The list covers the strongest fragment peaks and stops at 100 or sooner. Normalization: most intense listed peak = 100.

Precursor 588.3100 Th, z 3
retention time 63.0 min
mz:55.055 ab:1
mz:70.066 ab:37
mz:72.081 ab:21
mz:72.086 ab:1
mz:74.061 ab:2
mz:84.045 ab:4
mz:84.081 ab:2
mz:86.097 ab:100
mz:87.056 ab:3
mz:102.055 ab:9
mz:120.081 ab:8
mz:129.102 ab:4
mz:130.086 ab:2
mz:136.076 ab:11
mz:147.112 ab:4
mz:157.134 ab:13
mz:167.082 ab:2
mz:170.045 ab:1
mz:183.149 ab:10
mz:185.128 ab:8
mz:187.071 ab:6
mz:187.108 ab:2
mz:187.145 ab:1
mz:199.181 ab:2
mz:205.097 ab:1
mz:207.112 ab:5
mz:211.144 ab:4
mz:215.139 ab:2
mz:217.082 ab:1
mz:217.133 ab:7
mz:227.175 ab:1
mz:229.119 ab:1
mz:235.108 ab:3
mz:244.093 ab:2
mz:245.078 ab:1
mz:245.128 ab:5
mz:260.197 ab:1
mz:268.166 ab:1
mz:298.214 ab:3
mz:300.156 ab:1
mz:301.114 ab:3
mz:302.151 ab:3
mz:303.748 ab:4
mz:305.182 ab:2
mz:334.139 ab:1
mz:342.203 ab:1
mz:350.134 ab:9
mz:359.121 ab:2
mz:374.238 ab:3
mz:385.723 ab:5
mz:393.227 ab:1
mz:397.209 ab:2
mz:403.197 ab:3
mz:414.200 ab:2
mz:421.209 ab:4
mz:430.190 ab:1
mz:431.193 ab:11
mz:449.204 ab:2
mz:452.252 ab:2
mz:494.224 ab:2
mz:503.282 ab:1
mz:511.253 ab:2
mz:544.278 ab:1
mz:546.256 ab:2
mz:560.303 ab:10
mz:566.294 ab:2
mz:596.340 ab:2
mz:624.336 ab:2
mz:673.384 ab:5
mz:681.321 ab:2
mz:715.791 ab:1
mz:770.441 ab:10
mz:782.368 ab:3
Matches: {"YADVPFGELPLGENLK with an M+1 precursor": "highly likely, 90%"}
Modifications: none | Formula: C82H124N18O25 | Measured neutral mass: 1761.908 Da (M+1 peak)
Ions assigned: 147.112: y(1) +K; 74.061: y(1)^2+; 260.197: y(2) +L; 374.238: y(3) +N; 503.282: y(4) +E; 560.303: y(5) +G; 673.384: y(6) +L; 770.441: y(7) +P; 385.723: y(7)^2+; 235.108: b(2) +YA; 350.134: b(3) +D; 449.204: b(4) +V; 546.256: b(5) +P; 129.102: y(1)-H2O; 130.086: y(1)-NH3; 431.193: b(4)-H2O; 207.112: a(2); 421.209: a(4); 183.149: int. LP-CO; 187.071: int. AD; 205.097: int. FG; 211.144: int. LP; 217.133: int. PF-CO; 244.093: int. EN; 245.128: int. PF; 268.166: int. PLG; 300.156: int. GEL; 301.114: int. GEN; 302.151: int. PFG; 334.139: int. FGE; 397.209: int. GELP; 414.200: int. LGEN; 511.253: int. PLGEN; 544.278: int. PFGEL; 624.336: int. PLGENL; 70.066: imm P; 72.081: imm V; 84.045: imm E-H2O; 84.081: imm K-NH3; 86.097: imm L/I; 87.056: imm N; 102.055: imm E; 120.081: imm F; 136.076: imm Y
Apparently also in the isolation window: ALLLDENVLTDNFGTK/3 at m/z 588.31, with 185.128: b(2); 298.214: b(3); 305.182: y(3); 452.252: y(4); 566.294: y(5); 681.321: y(6); 782.368: y(7)

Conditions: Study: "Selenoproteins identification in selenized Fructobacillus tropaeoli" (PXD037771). Sample source (organism): Fructobacillus tropaeoli. The sample: strain: CRL 2034; material: cell-free extract; medium: MRSf; time: 24 h growth; extract: size-exclusion chromatography selenium peak fraction, trypsin digest. The peptides come from proteins digested with trypsin. Measured on Q Exactive HF (HCD).